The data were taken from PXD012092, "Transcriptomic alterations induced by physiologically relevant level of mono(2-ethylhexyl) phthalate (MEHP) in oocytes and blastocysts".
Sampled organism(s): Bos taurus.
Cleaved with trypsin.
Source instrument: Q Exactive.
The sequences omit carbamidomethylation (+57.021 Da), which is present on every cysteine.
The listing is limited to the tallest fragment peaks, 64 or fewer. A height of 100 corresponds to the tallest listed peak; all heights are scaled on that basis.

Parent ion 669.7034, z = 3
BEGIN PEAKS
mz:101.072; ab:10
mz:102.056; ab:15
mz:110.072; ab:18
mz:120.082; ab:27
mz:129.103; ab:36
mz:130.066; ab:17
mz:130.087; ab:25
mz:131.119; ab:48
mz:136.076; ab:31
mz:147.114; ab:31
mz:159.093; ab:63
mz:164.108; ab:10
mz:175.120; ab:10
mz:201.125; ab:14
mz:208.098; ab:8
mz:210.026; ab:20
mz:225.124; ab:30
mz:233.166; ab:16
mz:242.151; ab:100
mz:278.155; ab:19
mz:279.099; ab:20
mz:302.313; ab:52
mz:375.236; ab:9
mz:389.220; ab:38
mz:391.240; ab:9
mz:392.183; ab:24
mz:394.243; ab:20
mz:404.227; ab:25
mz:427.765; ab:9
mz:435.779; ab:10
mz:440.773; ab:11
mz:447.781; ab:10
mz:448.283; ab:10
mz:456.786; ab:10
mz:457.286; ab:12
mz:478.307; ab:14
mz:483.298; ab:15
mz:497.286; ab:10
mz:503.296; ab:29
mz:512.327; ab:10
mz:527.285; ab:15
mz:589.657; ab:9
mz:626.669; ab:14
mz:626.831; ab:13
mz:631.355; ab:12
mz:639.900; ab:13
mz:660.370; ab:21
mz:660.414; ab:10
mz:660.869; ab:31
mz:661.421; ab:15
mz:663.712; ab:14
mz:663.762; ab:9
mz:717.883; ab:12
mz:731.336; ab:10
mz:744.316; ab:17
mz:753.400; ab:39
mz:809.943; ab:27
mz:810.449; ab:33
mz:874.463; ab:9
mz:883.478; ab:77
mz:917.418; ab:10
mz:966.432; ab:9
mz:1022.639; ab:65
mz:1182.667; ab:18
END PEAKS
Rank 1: LQFIADHCPPLRVEALK, almost certain
Formula: C91H147N25O24S
Precursor mass error: +5.6 ppm
Cleavages seen: 9 of 16
Protein match: COP9 signalosome complex subunit 1 (GPS1, A0AAA9S1F3)
Protein's organism: Bos taurus
Residues whose order the peaks leave open: L1-Q2, P9-A15
Peaks accounted for: y1 at 147.114, y9 at 1022.639, y10 at 1182.667, y11(2+) at 660.370, y12(2+) at 717.883, y13(2+) at 753.400, y14(2+) at 809.943, y15(2+) at 883.478, b2 at 242.151, b3 at 389.220, b15(2+) at 874.463, y1-H2O at 129.103, y1-NH3 at 130.087, b2-NH3 at 225.124, imm(Q) at 101.072, imm(E) at 102.056, imm(H) at 110.072, imm(F) at 120.082, y11(2+) 13C at 660.869, y14(2+) 13C at 810.449